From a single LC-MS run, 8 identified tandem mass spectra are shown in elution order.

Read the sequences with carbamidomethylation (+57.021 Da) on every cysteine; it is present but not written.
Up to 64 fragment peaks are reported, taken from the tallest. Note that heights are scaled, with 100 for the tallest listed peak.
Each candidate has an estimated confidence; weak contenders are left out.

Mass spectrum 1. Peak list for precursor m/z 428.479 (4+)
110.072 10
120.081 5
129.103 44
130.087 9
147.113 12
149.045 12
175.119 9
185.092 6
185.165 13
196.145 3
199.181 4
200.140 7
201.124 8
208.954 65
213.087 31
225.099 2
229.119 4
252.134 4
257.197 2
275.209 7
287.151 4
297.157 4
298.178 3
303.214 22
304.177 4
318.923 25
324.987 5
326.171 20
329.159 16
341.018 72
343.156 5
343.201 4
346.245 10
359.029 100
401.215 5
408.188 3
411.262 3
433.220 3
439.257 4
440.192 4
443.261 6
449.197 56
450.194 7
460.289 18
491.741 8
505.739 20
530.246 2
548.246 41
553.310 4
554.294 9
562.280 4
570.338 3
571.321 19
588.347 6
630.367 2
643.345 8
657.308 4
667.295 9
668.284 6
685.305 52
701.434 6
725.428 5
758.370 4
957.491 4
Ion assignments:
y1+ +K 147.113
y2+ +K 275.209
y3+ +A 346.245
y4+ +N 460.289
y5+ +Q 588.347
y6+ +I 701.434
b2+ +FR 304.177
b3+ +E 433.220
b4+ +D 548.246
b5+ +H 685.305
b5++ 343.156
b7++ +PD 449.197
b8++ +L 505.739
b9++ +I 562.280
y1-H2O+ 129.103
y1-NH3+ 130.087
y2-H2O+ 257.197
y4-NH3+ 443.261
y5-NH3+ 571.321
b2-NH3+ 287.151
b5-H2O+ 667.295
b5-NH3+ 668.284
b7-H2O++ 440.192
a5+ 657.308
int. PDL 326.171
int. PDLI 439.257
Imm-H 110.072
Imm-F 120.081
Rank 1: FREDHPDLIQNAKK
Confidence in the match: firm
Close rivals: none in contention
Protein match: Nucleolar transcription factor 1 (UBTF, P17480); Order not shown by the fragments: F1-R2, P6-D7

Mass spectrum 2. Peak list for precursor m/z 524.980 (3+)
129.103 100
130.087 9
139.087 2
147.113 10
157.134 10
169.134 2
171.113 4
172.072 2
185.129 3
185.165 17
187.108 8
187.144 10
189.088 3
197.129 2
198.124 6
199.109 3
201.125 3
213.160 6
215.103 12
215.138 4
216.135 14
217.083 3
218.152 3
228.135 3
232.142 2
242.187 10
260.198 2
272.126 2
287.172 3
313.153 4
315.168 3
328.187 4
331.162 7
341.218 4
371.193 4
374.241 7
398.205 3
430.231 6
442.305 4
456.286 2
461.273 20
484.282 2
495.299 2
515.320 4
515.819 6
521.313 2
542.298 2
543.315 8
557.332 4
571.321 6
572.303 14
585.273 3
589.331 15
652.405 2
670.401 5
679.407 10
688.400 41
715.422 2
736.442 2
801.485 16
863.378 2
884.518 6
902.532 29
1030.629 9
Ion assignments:
y1+ +K 147.113
y2+ +I 260.198
y4+ +GG 374.241
y5+ +S 461.273
y6+ +Q 589.331
y7+ +V 688.400
y8+ +I 801.485
y9+ +T 902.532
y10+ +K 1030.629
y10++ 515.819
y13++ +DVI 679.407
b2+ +SK 216.135
b3+ +D 331.162
b4+ +V 430.231
b5+ +I 543.315
y1-H2O+ 129.103
y1-NH3+ 130.087
y2-H2O+ 242.187
y6-H2O+ 571.321
y6-NH3+ 572.303
y9-H2O+ 884.518
b2-H2O+ 198.124
b2-NH3+ 199.109
b3-H2O+ 313.153
a5+ 515.320
int. GI 171.113
int. VI-CO 185.165
int. DV-CO 187.108
int. TI-CO 187.144
int. TI-H2O 197.129
int. VI 213.160
int. DV 215.103
int. TI 215.138
int. VQ 228.135
int. VQS 315.168
int. DVI 328.187
int. IVQ 341.218
int. VIKT 442.305
int. KDVI 456.286
Rank 1: SKDVIKTIVQSGGIK
Confidence in the match: firm
Close rivals: none in contention
Protein match: Rap1 GTPase-GDP dissociation stimulator 1 (RAP1GDS1, P52306); Order not shown by the fragments: S1-K2

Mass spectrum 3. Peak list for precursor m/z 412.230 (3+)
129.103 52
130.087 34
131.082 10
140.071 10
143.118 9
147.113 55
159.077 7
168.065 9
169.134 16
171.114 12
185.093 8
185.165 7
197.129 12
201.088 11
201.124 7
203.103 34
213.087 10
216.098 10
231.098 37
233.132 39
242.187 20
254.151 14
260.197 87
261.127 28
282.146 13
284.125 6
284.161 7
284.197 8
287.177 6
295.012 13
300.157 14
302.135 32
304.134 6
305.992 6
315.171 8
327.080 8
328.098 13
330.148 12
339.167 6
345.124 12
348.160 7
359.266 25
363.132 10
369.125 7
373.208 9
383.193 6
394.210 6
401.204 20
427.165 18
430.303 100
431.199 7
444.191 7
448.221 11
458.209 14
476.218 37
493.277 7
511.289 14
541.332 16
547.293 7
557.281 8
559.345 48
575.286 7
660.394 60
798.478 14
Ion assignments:
y1+ +K 147.113
y2+ +L 260.197
y3+ +V 359.266
y4+ +A 430.303
y5+ +E 559.345
y6+ +T 660.394
b2+ +M(ox)L 261.127
b3+ +S 348.160
b5+ +AG 476.218
b6+ +V 575.286
y1-H2O+ 129.103
y1-NH3+ 130.087
y2-H2O+ 242.187
y5-H2O+ 541.332
y8-H2O+ 798.478
b2-CH4SO+ 197.129
b3-CH4SO+ 284.161
b3-H2O+ 330.148
b5-H2O+ 458.209
b6-CH4SO+ 511.289
b6-H2O+ 557.281
a2+ 233.132
a5+ 448.221
a6+ 547.293
int. SA-CO 131.082
int. AV-CO 143.118
int. SA 159.077
int. AV 171.114
int. EA 201.088
int. LS 201.124
int. TE-CO 203.103
int. TE-H2O 213.087
int. SAG 216.098
int. TE 231.098
int. EAV-H2O 282.146
int. TEA-H2O 284.125
int. AVL 284.197
int. EAV 300.157
int. TEA 302.135
int. VTEA 401.204
Rank 1: M(ox)LSAGVTEAVLK
Confidence in the match: firm
Close rivals: none in contention
Protein match: Rap1 GTPase-GDP dissociation stimulator 1 (RAP1GDS1, P52306); Order not shown by the fragments: M1-L2, A4-G5

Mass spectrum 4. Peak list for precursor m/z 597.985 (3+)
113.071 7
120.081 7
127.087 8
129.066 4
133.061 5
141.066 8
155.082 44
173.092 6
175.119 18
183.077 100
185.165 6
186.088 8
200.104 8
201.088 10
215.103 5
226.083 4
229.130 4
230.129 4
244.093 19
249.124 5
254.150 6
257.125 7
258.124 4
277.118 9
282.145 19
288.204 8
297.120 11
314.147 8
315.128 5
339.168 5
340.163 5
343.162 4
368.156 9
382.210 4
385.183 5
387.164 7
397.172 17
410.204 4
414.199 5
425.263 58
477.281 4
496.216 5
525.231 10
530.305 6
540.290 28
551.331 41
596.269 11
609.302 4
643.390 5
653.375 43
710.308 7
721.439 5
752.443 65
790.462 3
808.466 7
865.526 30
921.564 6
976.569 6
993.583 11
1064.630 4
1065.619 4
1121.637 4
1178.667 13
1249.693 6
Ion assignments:
y1+ +R 175.119
y2+ +L 288.204
y3+ +H 425.263
y4+ +D 540.290
y5+ +I 653.375
y6+ +V 752.443
y7+ +I 865.526
y8+ +Q 993.583
y9+ +A 1064.630
y10+ +G 1121.637
y11+ +G 1178.667
y12+ +A 1249.693
b2+ +(ac)-SA 201.088
b2-H2O+ 183.077
b3-H2O+ 282.145
b4-H2O+ 397.172
b5-H2O+ 525.231
b6-H2O+ 596.269
b8-H2O+ 710.308
a2+ 173.092
int. AG 129.066
int. AGG 186.088
int. QA 200.104
int. VD 215.103
int. DQ 244.093
int. QAG 257.125
int. QAGG 314.147
int. DQA 315.128
int. VDQ 343.162
int. AVDQ 414.199
Rank 1: (ac)-SAVDQAGGAQIVIDHLR
Confidence in the match: firm
Close rivals: none in contention
Protein match: Rap1 GTPase-GDP dissociation stimulator 1 (RAP1GDS1, P52306); Order not shown by the fragments: S1-A2, V3-Q5

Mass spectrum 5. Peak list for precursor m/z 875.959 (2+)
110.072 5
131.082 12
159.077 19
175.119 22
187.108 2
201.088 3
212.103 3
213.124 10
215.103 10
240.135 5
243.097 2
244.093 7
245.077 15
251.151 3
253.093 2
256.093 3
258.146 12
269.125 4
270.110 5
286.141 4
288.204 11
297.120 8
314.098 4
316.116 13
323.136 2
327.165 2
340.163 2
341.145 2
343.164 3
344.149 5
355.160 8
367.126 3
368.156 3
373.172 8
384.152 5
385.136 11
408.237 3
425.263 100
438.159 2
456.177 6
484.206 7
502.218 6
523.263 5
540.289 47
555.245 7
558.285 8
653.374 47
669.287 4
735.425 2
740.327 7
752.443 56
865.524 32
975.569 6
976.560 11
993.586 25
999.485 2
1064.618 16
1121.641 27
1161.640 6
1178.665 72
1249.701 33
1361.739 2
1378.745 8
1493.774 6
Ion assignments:
y1+ +R 175.119
y2+ +L 288.204
y3+ +H 425.263
y4+ +D 540.289
y5+ +I 653.374
y6+ +V 752.443
y7+ +I 865.524
y8+ +Q 993.586
y9+ +A 1064.618
y10+ +G 1121.641
y11+ +G 1178.665
y12+ +A 1249.701
y13+ +Q(deam) 1378.745
y14+ +D 1493.774
b2+ +SA 159.077
b3+ +V 258.146
b4+ +D 373.172
b5+ +Q(deam) 502.218
b11+ 999.485
y3-NH3+ 408.237
y4-NH3+ 523.263
y8-H2O+ 975.569
y8-NH3+ 976.560
y11-NH3+ 1161.640
b3-H2O+ 240.135
b4-H2O+ 355.160
b5-H2O+ 484.206
b6-H2O+ 555.245
b8-H2O+ 669.287
b9-H2O+ 740.327
a2+ 131.082
int. VD-CO 187.108
int. Q(deam)A 201.088
int. VD 215.103
int. DQ(deam) 245.077
int. HL 251.151
int. DH 253.093
int. AVD 286.141
int. DQ(deam)A 316.116
Imm-H 110.072
Rank 1: SAVDQ(deam)AGGAQIVIDHLR
Confidence in the match: firm
Close rivals: none in contention
Protein match: Rap1 GTPase-GDP dissociation stimulator 1 (RAP1GDS1, P52306); Order not shown by the fragments: S1-A2

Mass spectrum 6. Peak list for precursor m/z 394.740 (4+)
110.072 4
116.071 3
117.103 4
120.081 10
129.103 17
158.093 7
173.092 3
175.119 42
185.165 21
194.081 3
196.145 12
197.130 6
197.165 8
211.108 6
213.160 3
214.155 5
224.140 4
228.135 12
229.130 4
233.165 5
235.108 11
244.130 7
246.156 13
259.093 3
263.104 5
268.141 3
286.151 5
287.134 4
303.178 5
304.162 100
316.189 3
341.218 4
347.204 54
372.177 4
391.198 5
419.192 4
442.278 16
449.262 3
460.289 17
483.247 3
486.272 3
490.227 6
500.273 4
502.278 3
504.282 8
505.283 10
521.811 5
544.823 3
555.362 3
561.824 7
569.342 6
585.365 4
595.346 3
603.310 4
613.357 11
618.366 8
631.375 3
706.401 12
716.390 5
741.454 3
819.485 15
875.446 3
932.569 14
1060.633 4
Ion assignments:
y1+ +R 175.119
y2+ +E 304.162
y3+ +D 419.192
y4+ +A 490.227
y5+ +L 603.310
y6+ +L 716.390
y8++ +HR 505.283
y9++ +L 561.824
y10++ +I 618.366
b2+ +LV 213.160
b3+ +Q 341.218
y1-NH3+ 158.093
y2-H2O+ 286.151
y2-NH3+ 287.134
a2+ 185.165
Imm-H 110.072
Rank 1: LVQILHRLLADER
Confidence in the match: firm
Close rivals: none in contention
Protein match: Rap1 GTPase-GDP dissociation stimulator 1 (RAP1GDS1, P52306); Order not shown by the fragments: L1-V2, H6-R7

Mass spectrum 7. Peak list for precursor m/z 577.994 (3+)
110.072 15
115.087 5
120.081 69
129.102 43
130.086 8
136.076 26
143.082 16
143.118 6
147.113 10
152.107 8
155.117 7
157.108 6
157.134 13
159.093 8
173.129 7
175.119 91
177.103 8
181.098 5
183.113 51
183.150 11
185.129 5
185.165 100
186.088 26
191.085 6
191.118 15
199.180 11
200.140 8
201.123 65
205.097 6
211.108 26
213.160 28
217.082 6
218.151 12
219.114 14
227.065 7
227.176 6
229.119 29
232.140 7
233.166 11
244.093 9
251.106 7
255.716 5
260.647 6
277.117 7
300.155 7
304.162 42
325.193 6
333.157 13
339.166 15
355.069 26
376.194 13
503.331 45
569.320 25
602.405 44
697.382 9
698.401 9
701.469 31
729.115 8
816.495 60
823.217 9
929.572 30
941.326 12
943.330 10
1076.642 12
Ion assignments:
y1+ +R 175.119
y4+ +SKL 503.331
y5+ +V 602.405
y6+ +V 701.469
y7+ +D 816.495
y8+ +L 929.572
y9+ +F 1076.642
b2+ +EV 229.119
y1-H2O+ 157.108
y3-NH3++ 200.140
b2-H2O+ 211.108
b3-H2O+ 339.166
a2+ 201.123
int. LA-CO 157.134
int. LA 185.129
int. AF-CO 191.118
int. AF 219.114
int. QD 244.093
int. DLA 300.155
Imm-F 120.081
Rank 1: EVQDLAFLDVVSKLR
Confidence in the match: firm
Close rivals: none in contention
Protein match: Rap1 GTPase-GDP dissociation stimulator 1 (RAP1GDS1, P52306); Order not shown by the fragments: E1-V2, Q3-A6, S12-L14

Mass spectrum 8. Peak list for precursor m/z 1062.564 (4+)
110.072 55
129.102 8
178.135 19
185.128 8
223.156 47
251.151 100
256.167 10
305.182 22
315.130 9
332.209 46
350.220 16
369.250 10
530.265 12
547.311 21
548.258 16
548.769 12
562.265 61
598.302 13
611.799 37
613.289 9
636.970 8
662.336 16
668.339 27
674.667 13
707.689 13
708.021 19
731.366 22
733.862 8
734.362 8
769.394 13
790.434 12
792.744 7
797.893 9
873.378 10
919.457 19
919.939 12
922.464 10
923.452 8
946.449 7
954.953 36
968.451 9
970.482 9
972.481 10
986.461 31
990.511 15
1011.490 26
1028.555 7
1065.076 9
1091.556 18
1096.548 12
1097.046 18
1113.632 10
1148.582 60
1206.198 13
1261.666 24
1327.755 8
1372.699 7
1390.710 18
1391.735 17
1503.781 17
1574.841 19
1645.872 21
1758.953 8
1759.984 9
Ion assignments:
y3+ +SAK 305.182
y5+ +LE 547.311
y6+ +D 662.336
y7+ +K 790.434
y9+ +AE 990.511
y10+ +T 1091.556
y11+ +G 1148.582
y12+ +L 1261.666
y13+ +E 1390.710
y14+ +L 1503.781
y15+ +A 1574.841
y16+ +A 1645.872
y17+ +I 1758.953
y22++ 1113.632
b2+ +HL 251.151
b3+ +V 350.220
b5+ +TM(ox) 598.302
b9+ 986.461
b10++ +H 562.265
b11++ +V 611.799
b12++ +I 668.339
b13++ +M 733.862
b14++ +Q 797.893
b16+++ +NE 613.289
b17++ +A 954.953
b17+++ 636.970
b18++ +L 1011.490
b18+++ 674.667
b19+++ +V 707.689
b20++ +A 1096.548
b20+++ 731.366
b22+++ +LA 792.744
y1-H2O+ 129.102
y13-H2O+ 1372.699
b3-H2O+ 332.209
b9-CH4SO+ 922.464
b9-H2O+ 968.451
a2+ 223.156
int. AL 185.128
int. ALA 256.167
int. NEA 315.130
int. ALAL 369.250
Imm-H 110.072
b19+++ isotope 708.021
b13++ isotope 734.362
b20++ isotope 1097.046
Rank 1: HLVTM(ox)ATSEHVIMQNEALVALALIAALELGTAEKDLESAK
Confidence in the match: firm
Close rivals: none in contention
Protein match: Rap1 GTPase-GDP dissociation stimulator 1 (RAP1GDS1, P52306); Order not shown by the fragments: H1-L2, T4-M5, A6-E9, N15-E16, L21-A22, A32-E33, L36-E37, S38-K40

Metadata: The material is from Homo sapiens. Digestion of the proteins employed trypsin. Fragmented using HCD.